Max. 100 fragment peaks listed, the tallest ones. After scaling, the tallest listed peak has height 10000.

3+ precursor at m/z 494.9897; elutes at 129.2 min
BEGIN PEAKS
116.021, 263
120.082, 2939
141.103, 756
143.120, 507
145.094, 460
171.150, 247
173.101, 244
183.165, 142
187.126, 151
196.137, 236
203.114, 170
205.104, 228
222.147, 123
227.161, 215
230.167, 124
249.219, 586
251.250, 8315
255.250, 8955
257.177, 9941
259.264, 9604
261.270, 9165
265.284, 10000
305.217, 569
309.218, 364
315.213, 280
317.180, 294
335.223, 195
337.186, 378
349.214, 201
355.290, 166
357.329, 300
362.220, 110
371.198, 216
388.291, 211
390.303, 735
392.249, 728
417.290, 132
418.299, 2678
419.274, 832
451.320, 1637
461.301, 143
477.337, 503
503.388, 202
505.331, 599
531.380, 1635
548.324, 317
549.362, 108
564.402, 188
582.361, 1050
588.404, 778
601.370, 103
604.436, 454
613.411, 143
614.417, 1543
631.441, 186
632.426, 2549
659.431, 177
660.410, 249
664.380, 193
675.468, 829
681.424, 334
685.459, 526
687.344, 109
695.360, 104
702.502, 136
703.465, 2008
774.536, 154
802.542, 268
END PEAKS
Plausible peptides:
1) (+304.21)-LITAVVMK(+304.21): secure, 99%
Modifications: a TMTpro tag on the N-terminus and a TMTpro tag on K8; Monoisotopic mass: 1481.9501 Da; Matched intensity: 19%; Residues whose order the peaks leave open: none
Assigned peaks:
390.30,a1
418.30,b1
451.32,y1
503.39,a2
531.38,b2
582.36,y2
604.44,a3
614.42,b3-H2O
632.43,b3
675.47,a4
681.42,y3
685.46,b4-H2O
703.47,b4
774.54,a5
802.54,b5

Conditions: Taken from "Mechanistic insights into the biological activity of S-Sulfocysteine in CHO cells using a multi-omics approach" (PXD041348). Sample origin: Cricetulus griseus. Sample details: run type: fraction series; strain: CHO-K1 GS; material: cells; extract: tryptic peptides, high pH reversed-phase fraction; fraction: fraction 4. Proteins were proteolysed with trypsin. The measurements were made on timsTOF Pro.